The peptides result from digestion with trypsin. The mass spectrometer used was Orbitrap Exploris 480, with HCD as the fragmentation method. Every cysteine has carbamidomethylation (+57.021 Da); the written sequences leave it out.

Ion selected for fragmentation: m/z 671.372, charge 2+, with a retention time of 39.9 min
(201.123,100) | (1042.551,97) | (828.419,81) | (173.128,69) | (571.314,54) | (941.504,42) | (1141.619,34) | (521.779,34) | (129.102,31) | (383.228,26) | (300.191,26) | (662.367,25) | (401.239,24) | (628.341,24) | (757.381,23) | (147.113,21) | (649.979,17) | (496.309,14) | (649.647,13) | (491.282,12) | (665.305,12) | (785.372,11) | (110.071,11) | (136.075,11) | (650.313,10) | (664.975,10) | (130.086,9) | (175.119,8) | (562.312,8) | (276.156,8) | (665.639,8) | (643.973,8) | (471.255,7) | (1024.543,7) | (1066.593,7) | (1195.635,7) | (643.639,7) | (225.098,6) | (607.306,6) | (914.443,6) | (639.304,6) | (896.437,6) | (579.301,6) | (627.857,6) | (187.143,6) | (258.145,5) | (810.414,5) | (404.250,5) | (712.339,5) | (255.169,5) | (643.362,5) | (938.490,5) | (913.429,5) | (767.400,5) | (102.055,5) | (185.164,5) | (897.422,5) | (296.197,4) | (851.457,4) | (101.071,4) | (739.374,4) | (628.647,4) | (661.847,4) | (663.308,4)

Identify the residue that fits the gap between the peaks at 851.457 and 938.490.
Delta = 87.033; match: serine (S) (residue mass 87.032).

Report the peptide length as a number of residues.
Its length is 12 residues.

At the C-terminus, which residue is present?
That is lysine (K).

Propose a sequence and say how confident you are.
1. SLVTIAEHSKEK | near certain

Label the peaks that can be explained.
201.123 is b2; 1042.551 is y9; 828.419 is y7; 173.128 is a2; 571.314 is y10^2; 941.504 is y8; 1141.619 is y10; 521.779 is y9^2; 129.102 is y1-H2O; 383.228 is b4-H2O; 300.191 is b3; 662.367 is parent-H2O^2; 401.239 is b4; 628.341 is y5; 757.381 is y6; 147.113 is y1; 496.309 is b5-H2O; 491.282 is y4; 110.071 is immonium H; 130.086 is y1-NH3; 562.312 is y10-H2O^2; 276.156 is y2; 471.255 is y8^2; 1024.543 is y9-H2O; 1066.593 is b10; 1195.635 is b11; 225.098 is internal HS; 627.857 is y11^2; 258.145 is y2-H2O; 810.414 is y7-H2O; 404.250 is y3; 938.490 is b9; 102.055 is immonium E; 851.457 is b8; 739.374 is y6-H2O

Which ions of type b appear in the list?
b2, b3, b4, b8, b9, b10 and b11.

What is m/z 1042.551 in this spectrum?
The identity of the m/z 1042.551 peak is y9: the last 9 residues (TIAEHSKEK), charge 1+.

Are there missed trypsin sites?
1: after K10.

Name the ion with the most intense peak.
Identity of m/z 201.123: b2 - the first 2 residues (SL), charge 1+.